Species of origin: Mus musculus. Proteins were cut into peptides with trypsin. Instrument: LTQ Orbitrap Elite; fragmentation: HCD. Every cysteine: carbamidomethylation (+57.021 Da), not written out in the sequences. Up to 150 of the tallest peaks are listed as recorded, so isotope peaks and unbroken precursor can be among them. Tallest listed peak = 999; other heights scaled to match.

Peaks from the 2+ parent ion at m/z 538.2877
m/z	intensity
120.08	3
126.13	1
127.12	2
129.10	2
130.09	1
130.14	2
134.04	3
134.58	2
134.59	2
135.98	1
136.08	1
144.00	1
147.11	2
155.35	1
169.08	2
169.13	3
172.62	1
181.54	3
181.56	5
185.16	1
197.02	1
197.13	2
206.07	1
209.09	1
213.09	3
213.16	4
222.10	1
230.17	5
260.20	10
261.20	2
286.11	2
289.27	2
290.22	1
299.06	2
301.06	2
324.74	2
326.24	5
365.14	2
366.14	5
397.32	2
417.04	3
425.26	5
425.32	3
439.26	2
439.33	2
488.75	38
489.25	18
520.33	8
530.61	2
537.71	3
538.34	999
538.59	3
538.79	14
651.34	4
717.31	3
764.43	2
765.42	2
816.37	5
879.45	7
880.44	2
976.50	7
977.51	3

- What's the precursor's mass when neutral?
  Result 1074.561 Da; calc: (m/z − 1.00728) × 2.

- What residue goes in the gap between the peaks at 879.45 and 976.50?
  The match is proline (P): gap 97.05, residue mass 97.05.

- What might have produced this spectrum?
  VPDLFEDLK [near certain]

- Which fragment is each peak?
  147.11 (y1 +K), 260.20 (y2 +L), 651.34 (y5 +FED), 764.43 (y6 +L), 879.45 (y7 +D), 976.50 (y8 +P), 488.75 (y8^2), 197.13 (b2 +VP), 816.37 (b7), 129.10 (y1-H2O), 130.09 (y1-NH3), 169.13 (a2), 213.09 (int PD), 717.31 (int PDLFED), 120.08 (immonium F), 261.20 (y2 M+1), 489.25 (y8^2 M+1), 977.51 (y8 M+1)